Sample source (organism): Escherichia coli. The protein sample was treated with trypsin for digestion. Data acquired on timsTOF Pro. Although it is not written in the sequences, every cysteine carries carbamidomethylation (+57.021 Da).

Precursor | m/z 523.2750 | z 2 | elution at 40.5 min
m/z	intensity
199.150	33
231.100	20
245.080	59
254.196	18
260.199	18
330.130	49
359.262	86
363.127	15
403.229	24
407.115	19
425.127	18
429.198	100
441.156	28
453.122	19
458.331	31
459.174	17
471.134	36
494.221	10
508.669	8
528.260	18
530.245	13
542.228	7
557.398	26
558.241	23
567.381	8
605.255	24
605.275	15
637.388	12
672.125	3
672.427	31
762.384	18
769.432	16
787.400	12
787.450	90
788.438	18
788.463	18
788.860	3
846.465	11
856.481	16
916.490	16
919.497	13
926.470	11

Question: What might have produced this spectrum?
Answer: EEDDVVVIK (99%)

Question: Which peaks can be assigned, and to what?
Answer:
m/z 260.20: y2
m/z 359.26: y3
m/z 429.20: internal DDVV
m/z 458.33: y4
m/z 471.13: b4-H2O
m/z 557.40: y5
m/z 672.43: y6
m/z 769.43: y7-H2O
m/z 787.45: y7
m/z 916.49: y8

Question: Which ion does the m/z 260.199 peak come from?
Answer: m/z 260.199 is assigned as y2, that is, the last 2 residues (IK), charge 1+.

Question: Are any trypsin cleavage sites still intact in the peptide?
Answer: Zero.